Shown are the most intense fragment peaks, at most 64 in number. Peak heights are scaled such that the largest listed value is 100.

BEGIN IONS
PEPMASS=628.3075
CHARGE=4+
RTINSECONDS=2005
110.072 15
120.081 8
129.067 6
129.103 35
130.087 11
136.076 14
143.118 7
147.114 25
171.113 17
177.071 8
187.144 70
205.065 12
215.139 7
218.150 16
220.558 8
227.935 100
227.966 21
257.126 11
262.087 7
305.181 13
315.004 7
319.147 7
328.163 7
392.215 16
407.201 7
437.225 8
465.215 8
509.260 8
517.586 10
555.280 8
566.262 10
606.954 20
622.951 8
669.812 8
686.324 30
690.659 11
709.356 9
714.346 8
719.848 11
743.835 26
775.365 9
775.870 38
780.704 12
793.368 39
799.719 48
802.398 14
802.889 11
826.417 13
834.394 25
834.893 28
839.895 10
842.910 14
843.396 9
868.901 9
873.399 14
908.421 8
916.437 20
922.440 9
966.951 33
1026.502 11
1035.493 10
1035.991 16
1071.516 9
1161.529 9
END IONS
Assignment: LGAQAHTFVVDC(cam)SNREGIYSSAK
Probability correct: 99%
Modified residues: carbamidomethylation on C12 | Explained intensity: 53% | Bonds covered: 15 of 22 | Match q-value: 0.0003 | Species: Heterocephalus glaber | Order not shown by the fragments: A3-Q4, C12-I18
Fragment annotation: y1 = 147.114, y2 = 218.150, y3 = 305.181, y4 = 392.215, y5 = 555.280, y12(2+) = 686.324, y13(2+) = 743.835, y14(2+) = 793.368, y15(2+) = 842.910, y16(2+) = 916.437, y17(2+) = 966.951, y18(2+) = 1035.493, y18(3+) = 690.659, y19(3+) = 714.346, y21(3+) = 780.704, y22(3+) = 799.719, b2 = 171.113, b8 = 826.417, y1-H2O = 129.103, y1-NH3 = 130.087, y15-NH3(2+) = 834.394, y18-H2O(2+) = 1026.502, y21-H2O(2+) = 1161.529, a2 = 143.118, GA internal = 129.067, GAQ internal = 257.126, GAQA internal = 328.163, imm H = 110.072, imm F = 120.081, imm Y = 136.076, y15-NH3(2+) iso1 = 834.893, y18(2+) iso1 = 1035.991

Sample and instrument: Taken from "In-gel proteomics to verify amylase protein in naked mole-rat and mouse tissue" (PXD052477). Organisms in this study: Mus musculus and Heterocephalus glaber. Peptides were produced with trypsin as the protease. Mass spectrometer: Orbitrap Exploris 480. Fragmentation method: HCD.